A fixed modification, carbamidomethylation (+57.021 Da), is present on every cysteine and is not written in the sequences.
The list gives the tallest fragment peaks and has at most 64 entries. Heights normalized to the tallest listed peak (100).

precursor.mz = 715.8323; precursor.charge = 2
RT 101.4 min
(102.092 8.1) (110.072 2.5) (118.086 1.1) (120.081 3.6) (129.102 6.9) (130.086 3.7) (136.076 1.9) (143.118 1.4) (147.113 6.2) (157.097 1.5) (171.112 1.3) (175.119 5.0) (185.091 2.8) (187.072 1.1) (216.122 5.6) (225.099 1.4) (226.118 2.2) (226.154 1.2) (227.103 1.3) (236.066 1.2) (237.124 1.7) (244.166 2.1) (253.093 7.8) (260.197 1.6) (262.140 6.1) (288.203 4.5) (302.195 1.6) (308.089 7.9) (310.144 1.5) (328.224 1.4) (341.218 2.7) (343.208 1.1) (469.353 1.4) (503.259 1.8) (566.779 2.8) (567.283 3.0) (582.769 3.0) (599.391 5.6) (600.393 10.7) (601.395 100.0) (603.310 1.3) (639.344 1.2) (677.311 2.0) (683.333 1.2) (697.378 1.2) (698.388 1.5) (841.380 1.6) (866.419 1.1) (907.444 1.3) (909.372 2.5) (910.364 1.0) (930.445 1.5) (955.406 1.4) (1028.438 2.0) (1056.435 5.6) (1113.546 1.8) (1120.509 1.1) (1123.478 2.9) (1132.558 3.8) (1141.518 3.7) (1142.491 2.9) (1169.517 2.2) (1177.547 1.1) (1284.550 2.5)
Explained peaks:
mz,ion
147.113,y1
262.140,y2
909.372,b8
1056.435,b9
1169.517,b10
1284.550,b11
129.102,y1-H2O
130.086,y1-NH3
237.124,a2
1028.438,a9
120.081,immonium F
136.076,immonium Y
Leading candidate: TYDRDNSGFIDK (fairly high)
Formula: C61H91N17O23
Measured neutral mass: 1429.650 Da

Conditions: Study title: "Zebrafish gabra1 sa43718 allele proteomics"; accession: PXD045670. Organism(s): Danio rerio. The sample: material: whole brain homogenate. Proteins were subjected to digestion with trypsin. Data acquired on Q Exactive.